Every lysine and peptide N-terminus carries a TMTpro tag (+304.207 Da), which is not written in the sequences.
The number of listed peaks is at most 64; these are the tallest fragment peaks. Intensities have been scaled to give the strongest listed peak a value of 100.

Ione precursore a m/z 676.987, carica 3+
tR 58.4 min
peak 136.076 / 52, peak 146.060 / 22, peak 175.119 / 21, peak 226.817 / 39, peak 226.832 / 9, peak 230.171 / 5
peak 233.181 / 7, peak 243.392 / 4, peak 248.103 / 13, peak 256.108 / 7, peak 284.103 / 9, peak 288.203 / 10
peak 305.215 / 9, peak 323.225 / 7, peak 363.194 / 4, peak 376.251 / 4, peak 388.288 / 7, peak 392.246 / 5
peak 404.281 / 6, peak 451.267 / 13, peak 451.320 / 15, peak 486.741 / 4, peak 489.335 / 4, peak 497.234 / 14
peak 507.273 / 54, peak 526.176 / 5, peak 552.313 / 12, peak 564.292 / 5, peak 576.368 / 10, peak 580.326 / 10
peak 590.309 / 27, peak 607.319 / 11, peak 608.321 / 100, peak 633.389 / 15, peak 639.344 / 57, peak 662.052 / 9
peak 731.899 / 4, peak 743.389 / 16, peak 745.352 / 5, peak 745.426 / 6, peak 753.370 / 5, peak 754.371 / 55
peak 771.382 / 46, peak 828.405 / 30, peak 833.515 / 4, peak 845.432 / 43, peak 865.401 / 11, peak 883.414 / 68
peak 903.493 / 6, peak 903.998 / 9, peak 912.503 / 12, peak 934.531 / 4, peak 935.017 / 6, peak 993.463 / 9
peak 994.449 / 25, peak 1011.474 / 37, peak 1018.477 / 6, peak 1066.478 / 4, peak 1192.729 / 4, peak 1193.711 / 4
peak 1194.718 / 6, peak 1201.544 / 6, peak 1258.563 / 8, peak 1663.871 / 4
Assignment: SDTYGW[Trp->Kynurenin]QEDSTYIR
Probability correct: 90%
Runners-up: nothing close
Mods: oxidation to kynurenine on W6 | Intensity explained: 68% | Backbone bonds with an ion: 13 of 13 | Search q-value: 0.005 | Stretches of unproven order: none
Peak annotations: Imm-Y = 136.076 | y1 = 175.119 | GW[Trp->Kynurenin] internal = 248.103 | y2 = 288.203 | whole tag = 305.215 | b1 = 392.246 | y3 = 451.267 | y8-H2O^2 = 497.234 | b2 = 507.273 | y4 = 552.313 | a3 = 580.326 | b3-H2O = 590.309 | b3 = 608.321 | y5 = 639.344 | a4 = 743.389 | b4-H2O = 753.370 | y6 = 754.371 | b4 = 771.382 | b5 = 828.405 | y7-H2O = 865.401 | y7 = 883.414 | y8-H2O = 993.463 | y8-NH3 = 994.449 | y8 = 1011.474 | b6 = 1018.477 | y9 = 1201.544 | y10 = 1258.563

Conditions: The digesting enzyme was trypsin. The experiment used Orbitrap Fusion Lumos as its mass spectrometer.